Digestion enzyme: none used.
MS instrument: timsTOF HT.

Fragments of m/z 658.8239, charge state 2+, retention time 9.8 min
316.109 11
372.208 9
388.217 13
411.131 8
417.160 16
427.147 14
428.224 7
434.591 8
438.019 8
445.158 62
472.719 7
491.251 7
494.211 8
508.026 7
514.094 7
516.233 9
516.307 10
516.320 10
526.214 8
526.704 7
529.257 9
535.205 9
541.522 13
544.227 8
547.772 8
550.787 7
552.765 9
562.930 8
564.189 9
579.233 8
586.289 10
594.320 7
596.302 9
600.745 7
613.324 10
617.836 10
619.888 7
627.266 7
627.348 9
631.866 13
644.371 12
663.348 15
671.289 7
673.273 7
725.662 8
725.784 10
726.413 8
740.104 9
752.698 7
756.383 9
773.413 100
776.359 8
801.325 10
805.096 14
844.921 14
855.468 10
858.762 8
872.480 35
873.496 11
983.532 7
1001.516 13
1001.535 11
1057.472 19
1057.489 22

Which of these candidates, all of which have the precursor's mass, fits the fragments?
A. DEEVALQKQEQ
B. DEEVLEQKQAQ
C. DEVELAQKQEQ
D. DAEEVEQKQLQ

Best fit: D

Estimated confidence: 99%
Peak annotations: 316.11 (b3), 388.22 (y3), 417.16 (a4), 427.15 (b4-18), 428.22 (y7-17^2), 445.16 (b4), 516.23 (a5), 516.32 (y4), 526.21 (b5-18), 544.23 (b5), 627.35 (y5-17), 644.37 (y5), 673.27 (b6), 756.38 (y6-17), 773.41 (y6), 801.33 (b7), 855.47 (y7-17), 872.48 (y7), 983.53 (y8-18), 1001.54 (y8), 1057.47 (b9)